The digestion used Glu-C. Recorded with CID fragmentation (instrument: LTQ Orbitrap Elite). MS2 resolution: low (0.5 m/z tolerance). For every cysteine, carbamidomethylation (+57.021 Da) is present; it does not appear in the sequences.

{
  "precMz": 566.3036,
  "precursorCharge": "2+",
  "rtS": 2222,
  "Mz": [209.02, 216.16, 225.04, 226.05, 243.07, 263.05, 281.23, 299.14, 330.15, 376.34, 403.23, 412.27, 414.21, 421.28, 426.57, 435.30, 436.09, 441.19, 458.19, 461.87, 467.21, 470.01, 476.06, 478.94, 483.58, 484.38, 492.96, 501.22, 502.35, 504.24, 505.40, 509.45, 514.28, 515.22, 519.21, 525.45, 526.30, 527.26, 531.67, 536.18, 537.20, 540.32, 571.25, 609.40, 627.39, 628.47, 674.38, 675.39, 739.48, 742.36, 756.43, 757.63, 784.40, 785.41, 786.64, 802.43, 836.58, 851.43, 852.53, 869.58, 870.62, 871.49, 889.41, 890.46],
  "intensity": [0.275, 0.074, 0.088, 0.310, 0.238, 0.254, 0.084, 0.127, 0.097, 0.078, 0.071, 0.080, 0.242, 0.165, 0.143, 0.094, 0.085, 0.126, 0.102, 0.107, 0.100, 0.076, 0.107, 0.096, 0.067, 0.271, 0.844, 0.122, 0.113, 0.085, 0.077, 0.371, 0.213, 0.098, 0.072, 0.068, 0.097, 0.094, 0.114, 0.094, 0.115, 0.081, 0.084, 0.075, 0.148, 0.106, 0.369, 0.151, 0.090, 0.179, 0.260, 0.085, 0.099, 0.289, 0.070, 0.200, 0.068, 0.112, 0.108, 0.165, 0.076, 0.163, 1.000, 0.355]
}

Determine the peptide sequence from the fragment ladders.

The precursor ion at m/z 566.3036 carries charge 2+, so its neutral mass is 1130.593 Da.

The y series goes from the C-terminus, and its starting value is water plus a proton (19.018):
y2 263.05: +244.03 = a gap that could be D + E, or F + P, or L/I + M, or M(+15.99) + P
y3 376.34: +113.29 = L/I
y4 504.24: +127.90 = K/Q
y6 674.38: +170.14 = a gap that could be A + V, or G + L/I
y7 802.43: +128.05 = K/Q
y8 889.41: +86.98 = S
Subtract the last y ion from the whole peptide (MH+): 242.19 = a gap that could be E + L/I, or K/Q + N

The b-ion series, read from the N-terminus, with a start of 1.007 (one proton):
b2 243.07: +242.06 = a gap that could be E + L/I, or K/Q + N
b3 330.15: +87.08 = S
b4 458.19: +128.04 = K/Q
b5 571.25: +113.06 = L/I
b7 756.43: +185.18 = a gap that could be A + N, or G + K/Q
b8 869.58: +113.15 = L/I
From: last b ion; to: whole peptide (MH+ - H2O); difference: 244.01 = a gap that could be D + E, or F + P, or L/I + M, or M(+15.99) + P

From b 571.25, y 504.24 and the neutral mass: 57.12 = G

These singly charged ions give only part of the sequence: <242.06>S(K/Q)LG(K/Q)L<244.03>. L stands for leucine or isoleucine, which have the same mass.

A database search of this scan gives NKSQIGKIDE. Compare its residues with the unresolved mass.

Gap 242.06 -> NK (242.138)
Gap 244.03 -> DE (244.070)
The peptide's calculated mass is 1130.593 Da.

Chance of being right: 99%
Marked peaks: [(889.41, "y8"), (492.96, "b9(2+)"), (509.45, "y9(2+)"), (674.38, "y6"), (890.46, "y8 M+1"), (226.05, "b2-NH3"), (785.41, "y7-NH3"), (756.43, "b7"), (263.05, "y2"), (243.07, "b2"), (802.43, "y7"), (869.58, "b8"), (871.49, "y8-H2O"), (675.39, "y6 M+1"), (441.19, "b4-NH3"), (851.43, "b8-H2O"), (458.19, "b4"), (784.40, "y7-H2O"), (330.15, "b3"), (225.04, "b2-H2O"), (504.24, "y4"), (757.63, "b7 M+1"), (571.25, "b5"), (281.23, "y5(2+)"), (376.34, "y3"), (870.62, "b8 M+1")]